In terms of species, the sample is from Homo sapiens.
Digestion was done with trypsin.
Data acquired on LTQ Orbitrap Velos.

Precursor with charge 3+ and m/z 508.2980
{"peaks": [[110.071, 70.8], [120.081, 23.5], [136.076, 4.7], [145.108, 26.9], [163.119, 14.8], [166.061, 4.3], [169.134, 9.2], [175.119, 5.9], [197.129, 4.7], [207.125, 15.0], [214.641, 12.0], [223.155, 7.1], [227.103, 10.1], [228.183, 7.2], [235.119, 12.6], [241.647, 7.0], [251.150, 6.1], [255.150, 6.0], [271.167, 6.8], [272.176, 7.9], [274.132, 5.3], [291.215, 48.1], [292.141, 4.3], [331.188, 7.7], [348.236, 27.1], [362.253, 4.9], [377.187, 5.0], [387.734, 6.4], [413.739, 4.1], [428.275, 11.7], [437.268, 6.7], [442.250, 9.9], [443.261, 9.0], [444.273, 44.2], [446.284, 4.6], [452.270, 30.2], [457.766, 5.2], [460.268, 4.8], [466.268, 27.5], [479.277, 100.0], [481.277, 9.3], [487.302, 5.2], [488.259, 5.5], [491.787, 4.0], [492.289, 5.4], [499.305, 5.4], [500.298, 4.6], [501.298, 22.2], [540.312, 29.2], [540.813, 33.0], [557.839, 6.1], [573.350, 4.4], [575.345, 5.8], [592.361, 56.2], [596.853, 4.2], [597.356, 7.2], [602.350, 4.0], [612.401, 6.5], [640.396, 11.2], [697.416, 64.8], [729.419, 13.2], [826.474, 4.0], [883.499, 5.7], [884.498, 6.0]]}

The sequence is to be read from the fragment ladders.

Precursor: m/z 508.2980; charge: 3+; neutral mass: 1521.872 Da.

y series, reading in from the C-terminus, initial value water plus a proton (19.018):
y1 291.215: +272.197 = K(+144.10)
y2 348.236: +57.021 = G
y3 479.277: +131.041 = M
y4 592.361: +113.084 = L/I
y5 729.419: +137.058 = H
y6 826.474: +97.055 = P
y7 883.499: +57.025 = G
Going from the last y ion to the whole peptide (MH+): 639.38 = a gap (residues unknown)

The b series goes from the N-terminus, and its starting value is a proton (1.007):
b1 331.188: +330.181 = W with the terminal +144.10
b2 444.273: +113.085 = L/I
b4 640.396: +196.123 = a gap that fits P + V (order open)
b5 697.416: +57.020 = G

From these steps alone: [+144.1021]-WL{196.123}GPHLMGK[+144.1021]. I and L are not distinguished.

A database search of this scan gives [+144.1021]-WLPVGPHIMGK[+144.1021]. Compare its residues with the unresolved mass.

PV accounts for the 196.123 gap (calc. 196.121).
The whole peptide comes to 1521.873 Da, against 1521.872 measured.

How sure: almost certain, 99%
Marked peaks: 291.215: y1 +K[+144.1021], 348.236: y2 +G, 479.277: y3 +M, 592.361: y4 +I, 729.419: y5 +H, 826.474: y6 +P, 413.739: y6²⁺, 883.499: y7 +G, 442.250: y7²⁺, 491.787: y8²⁺ +V, 540.312: y9²⁺ +P, 596.853: y10²⁺ +L, 331.188: b1 +[+144.1021]-W, 444.273: b2 +L, 640.396: b4 +PV, 697.416: b5 +G, 466.268: b7²⁺ +PH, 612.401: a4, 169.134: internal-PV-CO, 197.129: internal-PV, 207.125: internal-PH-CO, 223.155: internal-HI-CO, 235.119: internal-PH, 251.150: internal-HI, 292.141: internal-GPH, 488.259: internal-PVGPH, 110.071: immonium H, 145.108: cleaved tag, 540.813: y9²⁺ M+1, 884.498: y7 M+1